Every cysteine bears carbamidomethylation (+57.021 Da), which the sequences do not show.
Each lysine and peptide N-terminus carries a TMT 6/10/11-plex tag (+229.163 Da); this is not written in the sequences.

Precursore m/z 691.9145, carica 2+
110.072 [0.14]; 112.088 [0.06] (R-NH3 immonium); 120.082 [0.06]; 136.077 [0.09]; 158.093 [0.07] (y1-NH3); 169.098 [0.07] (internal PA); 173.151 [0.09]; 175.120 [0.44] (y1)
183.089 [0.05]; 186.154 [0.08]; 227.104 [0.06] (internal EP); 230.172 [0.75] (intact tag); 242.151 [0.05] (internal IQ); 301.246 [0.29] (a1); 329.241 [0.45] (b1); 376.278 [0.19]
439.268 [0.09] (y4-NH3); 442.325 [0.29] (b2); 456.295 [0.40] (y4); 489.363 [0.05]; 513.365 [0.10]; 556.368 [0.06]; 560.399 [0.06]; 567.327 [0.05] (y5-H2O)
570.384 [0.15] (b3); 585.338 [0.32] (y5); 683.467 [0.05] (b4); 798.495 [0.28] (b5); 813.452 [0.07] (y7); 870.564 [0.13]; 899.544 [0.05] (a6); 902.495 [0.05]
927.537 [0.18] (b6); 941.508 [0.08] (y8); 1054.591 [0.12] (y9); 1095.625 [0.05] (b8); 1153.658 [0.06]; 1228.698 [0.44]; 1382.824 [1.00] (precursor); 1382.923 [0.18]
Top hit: VIQIDEPALR 0.99
Calculated mass: 1381.8132 Da
Error: +0.9 ppm
Intensity explained: 75%
Neutral mass: 1381.814 Da
Order taken from the database: P7-A8

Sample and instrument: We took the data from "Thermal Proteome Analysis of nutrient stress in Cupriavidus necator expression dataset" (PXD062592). Organism: Cupriavidus necator H16. Sample details: strain: H16; material: cells. The peptides come from proteins digested with trypsin. MS used: Q Exactive. The peak lists were processed by MaxQuant, which moves fragments of known charge to their 1+ m/z.